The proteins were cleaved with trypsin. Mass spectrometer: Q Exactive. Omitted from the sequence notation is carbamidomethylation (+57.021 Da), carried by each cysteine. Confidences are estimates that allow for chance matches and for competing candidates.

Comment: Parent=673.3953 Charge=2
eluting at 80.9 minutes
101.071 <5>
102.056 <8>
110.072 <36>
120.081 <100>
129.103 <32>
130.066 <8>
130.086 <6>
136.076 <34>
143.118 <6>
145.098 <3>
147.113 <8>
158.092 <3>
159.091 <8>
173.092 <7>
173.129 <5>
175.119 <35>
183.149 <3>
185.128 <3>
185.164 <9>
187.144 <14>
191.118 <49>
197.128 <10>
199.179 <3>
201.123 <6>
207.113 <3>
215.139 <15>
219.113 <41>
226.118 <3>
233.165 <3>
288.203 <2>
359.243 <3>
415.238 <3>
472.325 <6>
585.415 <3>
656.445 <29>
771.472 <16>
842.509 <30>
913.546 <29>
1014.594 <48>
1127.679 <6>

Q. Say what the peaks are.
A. 120.081: immonium F; 191.118: a2; 1014.594: y10; 219.113: b2; 175.119: y1; 842.509: y8; 656.445: y6; 913.546: y9; 771.472: y7; 215.139: IT internal; 187.144: IT-CO internal; 197.128: IT-H2O internal; 173.092: TA internal; 472.325: y4; 1127.679: y11; 359.243: y3; 145.098: TA-CO internal; 158.092: y1-NH3; 415.238: b4-H2O; 185.128: AL internal; 288.203: y2

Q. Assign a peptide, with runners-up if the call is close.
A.
* AFITAADALLAIR, 99%